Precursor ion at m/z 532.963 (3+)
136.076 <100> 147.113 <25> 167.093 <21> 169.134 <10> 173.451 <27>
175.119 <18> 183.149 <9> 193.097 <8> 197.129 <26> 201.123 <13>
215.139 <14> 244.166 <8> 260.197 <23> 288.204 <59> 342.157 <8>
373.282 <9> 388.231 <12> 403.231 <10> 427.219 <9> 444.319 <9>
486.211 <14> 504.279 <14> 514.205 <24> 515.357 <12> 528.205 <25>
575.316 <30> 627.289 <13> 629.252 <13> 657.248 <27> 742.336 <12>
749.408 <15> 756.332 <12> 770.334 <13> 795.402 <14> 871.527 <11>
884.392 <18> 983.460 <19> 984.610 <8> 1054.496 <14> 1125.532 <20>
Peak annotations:
y1 +K	147.113
y2 +L	260.197
y3 +L	373.282
y4 +A	444.319
y5 +A	515.357
y9	871.527
y10 +I	984.610
y14++	749.408
b9	983.460
Ranked matches:
1) VGDFH(cam)IEGAVAALLK - 0.65
2) another sequence or form - 0.35
Measured neutral mass: 1595.867 Da

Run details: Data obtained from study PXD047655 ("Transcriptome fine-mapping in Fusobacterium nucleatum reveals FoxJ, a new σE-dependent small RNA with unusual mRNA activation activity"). Species sampled: Fusobacterium nucleatum subsp. nucleatum ATCC 23726. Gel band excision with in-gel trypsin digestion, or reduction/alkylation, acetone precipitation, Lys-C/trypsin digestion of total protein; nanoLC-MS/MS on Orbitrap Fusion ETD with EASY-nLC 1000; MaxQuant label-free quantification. Sample details: strain: ATCC 23726; material: cells; genome: NZ_CP028109.1. enzyme=trypsin. Instrument: Orbitrap Fusion (fragmentation by HCD).